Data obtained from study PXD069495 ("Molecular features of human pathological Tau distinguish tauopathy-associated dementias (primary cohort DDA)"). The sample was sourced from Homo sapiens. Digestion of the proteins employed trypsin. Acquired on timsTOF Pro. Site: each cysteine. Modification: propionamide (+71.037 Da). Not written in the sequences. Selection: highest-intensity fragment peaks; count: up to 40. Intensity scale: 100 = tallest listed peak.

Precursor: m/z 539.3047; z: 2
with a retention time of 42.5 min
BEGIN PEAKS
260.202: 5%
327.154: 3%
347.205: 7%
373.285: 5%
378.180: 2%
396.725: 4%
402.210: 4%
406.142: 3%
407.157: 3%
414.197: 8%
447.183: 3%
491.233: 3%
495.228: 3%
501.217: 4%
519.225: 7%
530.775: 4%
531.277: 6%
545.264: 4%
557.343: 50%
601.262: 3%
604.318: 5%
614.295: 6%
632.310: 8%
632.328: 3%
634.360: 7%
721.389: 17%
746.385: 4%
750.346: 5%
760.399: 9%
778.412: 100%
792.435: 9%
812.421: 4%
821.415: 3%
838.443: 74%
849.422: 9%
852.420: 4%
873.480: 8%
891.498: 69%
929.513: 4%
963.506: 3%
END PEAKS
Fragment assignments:
- y2 +IK, 260.202
- y3 +L, 373.285
- y5 +SC, 634.360
- y6 +S, 721.389
- y7 +G, 778.412
- y8 +I, 891.498
- b6, 531.277
- y7-H2O, 760.399
- y8-H2O, 873.480
- internal GSSC, 406.142
Call: SVIGSSCLIK (prob. 0.99)
Modifications: only the fixed ones
Calculated monoisotopic mass: 1076.5900 Da
Share of listed intensity explained: 48%
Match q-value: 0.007
Protein's organism: Homo sapiens
Precursor neutral mass: 1076.595 Da